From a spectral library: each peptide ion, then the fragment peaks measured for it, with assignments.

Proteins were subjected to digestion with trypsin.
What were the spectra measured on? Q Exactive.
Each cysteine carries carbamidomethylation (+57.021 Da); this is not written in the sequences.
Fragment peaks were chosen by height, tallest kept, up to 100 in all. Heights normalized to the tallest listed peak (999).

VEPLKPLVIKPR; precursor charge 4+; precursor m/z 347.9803
101.11	12	immonium K
102.06	138	immonium E
112.09	18	immonium R-NH3
115.09	40	?
116.07	18	?
120.08	17	?
129.10	999	?
130.09	13	?
136.08	25	?
136.59	17	y2++
140.08	25	?
147.11	29	?
156.10	22	?
157.11	19	y1-H2O
158.09	22	y1-NH3
175.12	247	y1
181.10	38	?
183.11	40	?
183.15	470	int. PL-CO
185.16	49	int. LV-CO
192.12	12	y3-NH3++
197.16	23	?
201.12	437	a2
209.09	33	?
211.14	273	int. PL
212.14	33	?
213.16	17	int. LV
225.16	12	?
226.15	25	int. KP
228.17	18	?
229.10	12	?
229.12	153	b2
234.14	16	?
242.19	108	int. LK
251.21	12	?
254.16	17	?
255.14	122	y2-NH3
257.18	34	y4++
261.19	62	?
272.17	440	y2
275.19	18	?
288.22	23	?
293.22	18	?
294.22	11	?
302.21	10	?
306.71	31	y5++
310.21	115	int. PLV
310.73	96	?
321.23	21	?
324.72	11	?
326.17	12	b3
339.24	69	int. PLK
363.25	29	y6++
364.25	12	?
367.23	16	?
382.26	13	y3-H2O
383.24	30	y3-NH3
387.60	34	y10+++
393.28	21	?
400.27	286	y3
410.31	17	?
411.78	129	y7++
423.30	18	int. PLVI
424.33	13	?
424.61	16	?
424.95	22	?
438.30	29	int. KPLV
450.27	18	?
452.32	13	int. LKPL
475.83	37	y8++
496.32	12	y4-NH3
513.35	404	y4
523.39	15	?
547.32	28	?
549.38	21	?
551.39	17	int. PLVIK
595.39	12	y5-NH3
612.42	221	y5
632.41	18	?
648.44	36	int. PLKPLV
660.41	67	?
725.50	85	y6
731.47	12	?
759.47	19	b7-H2O
822.55	182	y7
824.55	15	?
Conf.: 99%

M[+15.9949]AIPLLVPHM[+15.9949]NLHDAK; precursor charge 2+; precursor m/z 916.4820
110.07	40	immonium H
127.09	59	?
129.10	36	y1-H2O
130.03	15	?
130.09	14	y1-NH3
147.11	31	y1
155.08	109	b2-CH4SO
175.12	27	?
183.15	176	int. IP-CO
185.16	19	?
191.08	321	a2
194.13	36	?
207.12	17	int. PH-CO
211.14	416	int. IP
218.15	75	y2
219.08	852	b2
221.07	17	?
222.16	15	?
227.17	18	int. LL
235.12	52	int. PH
240.13	221	?
240.17	39	?
250.15	89	?
253.09	36	int. HD
268.16	388	b3-CH4SO
286.16	22	?
296.23	23	?
304.17	92	a3
310.21	20	int. LVP
314.15	76	b3-H2O
318.15	33	?
324.23	531	int. IPL
332.16	999	b3
334.16	21	?
365.22	21	?
372.23	19	?
382.15	17	int. PHM[+15.9949]
395.30	115	?
400.22	24	?
423.30	130	int. PLLV
429.21	39	b4
432.19	20	?
470.23	67	y4
471.25	14	?
478.30	28	b5-CH4SO
496.20	28	int. PHM[+15.9949]N
507.76	20	y9-CH4SO++
514.31	22	a5
517.29	17	?
539.76	52	y9++
542.30	63	b5
545.28	51	?
563.26	14	?
570.33	15	?
577.37	23	?
581.28	18	?
583.32	21	y5
609.28	54	int. PHM[+15.9949]NL
627.38	15	a6
641.37	51	?
654.34	14	?
655.38	27	b6
657.40	17	int. PLLVPH
680.34	14	y6-NH3
682.34	50	?
697.36	53	y6
718.91	24	y13-CH4SO++
726.46	16	a7
746.34	34	int. PHM[+15.9949]NLH
750.90	37	y13++
754.46	17	b7
780.40	59	y7-CH4SO
797.37	90	?
844.40	33	y7
861.36	70	?
868.41	39	?
886.42	25	?
899.43	16	?
918.47	23	?
932.40	29	?
967.59	20	?
981.45	28	y8
996.50	53	?
1014.51	457	y9-CH4SO
1060.49	36	y9-H2O
1078.51	336	y9
1104.62	17	?
1113.58	70	y10-CH4SO
1177.57	46	y10
1219.66	39	?
1226.66	42	y11-CH4SO
1283.65	25	?
1290.67	42	?
1308.71	15	?
1339.74	16	y12-CH4SO
1418.78	18	?
1419.78	31	?
1436.80	246	y13-CH4SO
1482.79	15	?
1500.79	109	y13
Conf.: 99%